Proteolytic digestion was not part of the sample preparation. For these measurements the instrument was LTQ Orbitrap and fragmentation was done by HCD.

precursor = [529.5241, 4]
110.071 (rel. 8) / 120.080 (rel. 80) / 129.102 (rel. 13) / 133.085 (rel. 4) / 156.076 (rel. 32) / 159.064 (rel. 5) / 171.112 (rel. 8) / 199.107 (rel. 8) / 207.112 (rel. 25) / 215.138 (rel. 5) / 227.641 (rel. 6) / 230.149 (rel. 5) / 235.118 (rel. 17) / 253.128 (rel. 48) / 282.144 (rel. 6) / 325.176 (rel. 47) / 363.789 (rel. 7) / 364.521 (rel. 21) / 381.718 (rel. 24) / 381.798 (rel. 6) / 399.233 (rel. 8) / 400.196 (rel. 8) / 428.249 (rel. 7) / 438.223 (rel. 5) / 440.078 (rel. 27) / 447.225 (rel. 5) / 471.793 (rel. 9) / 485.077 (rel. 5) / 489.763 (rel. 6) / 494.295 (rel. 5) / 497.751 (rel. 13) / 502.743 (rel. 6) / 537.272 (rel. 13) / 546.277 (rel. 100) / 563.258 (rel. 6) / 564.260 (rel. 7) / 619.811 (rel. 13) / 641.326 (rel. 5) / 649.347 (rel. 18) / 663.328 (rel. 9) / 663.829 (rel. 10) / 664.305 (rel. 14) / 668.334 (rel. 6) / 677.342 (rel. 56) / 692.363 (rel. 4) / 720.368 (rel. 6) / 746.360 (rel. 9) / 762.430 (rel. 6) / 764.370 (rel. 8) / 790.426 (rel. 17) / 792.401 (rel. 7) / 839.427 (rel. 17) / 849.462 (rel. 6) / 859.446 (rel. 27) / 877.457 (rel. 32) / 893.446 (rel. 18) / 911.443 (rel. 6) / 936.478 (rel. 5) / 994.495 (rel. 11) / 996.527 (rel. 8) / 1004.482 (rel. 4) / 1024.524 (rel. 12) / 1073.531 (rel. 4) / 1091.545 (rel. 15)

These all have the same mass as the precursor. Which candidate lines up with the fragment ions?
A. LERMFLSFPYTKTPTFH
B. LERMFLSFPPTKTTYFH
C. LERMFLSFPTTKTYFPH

Answer C: LERMFLSFPTTKTYFPH.

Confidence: confident, 99%
Fragment ions: 110.071 Imm-H | 120.080 Imm-F | 156.076 y1 | 171.112 internal PT-28 | 199.107 internal PT | 215.138 a2 | 230.149 internal TK | 235.118 y2-18 | 253.128 y2 | 364.521 y9(3+) | 399.233 b3 | 400.196 y3 | 428.249 internal PTTK | 438.223 y7-18(2+) | 447.225 y7(2+) | 497.751 y8(2+) | 537.272 y9-18(2+) | 546.277 y9(2+) | 563.258 y4 | 564.260 internal ERMF | 619.811 y10(2+) | 649.347 a5 | 663.328 y11(2+) | 663.829 y11(2+) 13C | 664.305 y5 | 677.342 b5 | 692.363 internal PTTKTY | 762.430 a6 | 790.426 b6 | 792.401 y6 | 849.462 a7 | 859.446 b7-18 | 877.457 b7 | 893.446 y7 | 994.495 y8 | 996.527 a8 | 1024.524 b8 | 1073.531 y9-18 | 1091.545 y9